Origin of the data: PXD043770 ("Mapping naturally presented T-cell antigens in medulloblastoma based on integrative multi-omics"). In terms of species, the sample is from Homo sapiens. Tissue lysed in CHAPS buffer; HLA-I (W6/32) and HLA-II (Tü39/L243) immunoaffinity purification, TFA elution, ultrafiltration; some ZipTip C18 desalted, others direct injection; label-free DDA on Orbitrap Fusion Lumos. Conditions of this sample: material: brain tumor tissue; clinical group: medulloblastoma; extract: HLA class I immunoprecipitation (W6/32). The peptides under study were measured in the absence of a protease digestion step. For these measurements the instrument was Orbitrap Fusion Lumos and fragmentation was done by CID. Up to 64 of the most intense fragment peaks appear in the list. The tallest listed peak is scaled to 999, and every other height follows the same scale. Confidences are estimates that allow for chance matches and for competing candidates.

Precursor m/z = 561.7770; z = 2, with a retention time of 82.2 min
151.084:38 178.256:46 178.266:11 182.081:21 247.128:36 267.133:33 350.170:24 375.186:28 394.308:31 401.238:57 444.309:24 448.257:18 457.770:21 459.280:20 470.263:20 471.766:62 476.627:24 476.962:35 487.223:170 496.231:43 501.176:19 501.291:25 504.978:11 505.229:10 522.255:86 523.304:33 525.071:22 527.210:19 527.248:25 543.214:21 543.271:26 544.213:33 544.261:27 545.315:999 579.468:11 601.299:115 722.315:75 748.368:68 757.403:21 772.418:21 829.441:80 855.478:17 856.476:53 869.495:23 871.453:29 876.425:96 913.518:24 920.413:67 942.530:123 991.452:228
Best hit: FPEQVFQDL 99%
Molecular formula: C53H75N11O16; Calculated monoisotopic mass: 1121.5393 Da; Precursor error: +0.1 ppm; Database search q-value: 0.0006; Protein match: Microtubule-actin cross-linking factor 1, isoforms 6/7 (MACF1, O94854); Protein positions: 743-751; Measured neutral mass: 1121.539 Da; Residues whose order the peaks leave open: F1-V5
Annotated peaks: 247.128 y2, 375.186 y3, 522.255 y4, 601.299 b5, 748.368 b6, 876.425 b7, 991.452 b8, 505.229 y4-NH3